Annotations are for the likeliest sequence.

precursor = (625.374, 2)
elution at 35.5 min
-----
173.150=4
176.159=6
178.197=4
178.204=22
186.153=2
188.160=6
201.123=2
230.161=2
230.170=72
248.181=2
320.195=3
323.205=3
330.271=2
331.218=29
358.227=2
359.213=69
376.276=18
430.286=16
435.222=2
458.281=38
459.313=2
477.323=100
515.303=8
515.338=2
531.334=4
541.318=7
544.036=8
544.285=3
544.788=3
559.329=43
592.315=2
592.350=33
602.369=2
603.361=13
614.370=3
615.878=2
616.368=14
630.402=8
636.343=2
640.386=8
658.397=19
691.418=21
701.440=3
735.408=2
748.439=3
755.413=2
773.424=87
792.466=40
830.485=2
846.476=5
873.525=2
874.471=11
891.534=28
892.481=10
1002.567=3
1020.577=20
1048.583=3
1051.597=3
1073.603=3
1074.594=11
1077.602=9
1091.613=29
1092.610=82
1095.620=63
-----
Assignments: [(201.12, "internal VT"), (230.17, "tag ion"), (331.22, "a1"), (359.21, "b1"), (376.28, "y1"), (430.29, "a2"), (458.28, "b2"), (459.31, "y2-H2O"), (477.32, "y2"), (531.33, "a3"), (541.32, "b3-H2O"), (559.33, "b3"), (592.35, "y3"), (616.37, "precursor-H2O++"), (630.40, "a4"), (640.39, "b4-H2O"), (658.40, "b4"), (691.42, "y4"), (755.41, "b5-H2O"), (773.42, "b5"), (792.47, "y5"), (846.48, "a6"), (873.53, "y6-H2O"), (874.47, "b6"), (891.53, "y6")]
Call: [TMT6plex]-EVTVDTK[TMT6plex] [99%]
Chemical formula: C49[13C]8H98N10[15N]2O18; Calculated monoisotopic mass: 1248.7331 Da; Observed mass: 1248.733 Da

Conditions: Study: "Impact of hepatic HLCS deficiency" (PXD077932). The sample was prepared from Mus musculus. The sample: run type: fraction series; material: liver; genotype: Hlcs floxed; time: 24 h fasted; tmt mix: eGFP-injected control and iCre-injected Hlcs liver knockout; fraction: 16. Digestion of the proteins employed trypsin. Mass spectrometer Orbitrap Fusion Lumos, fragmentation HCD.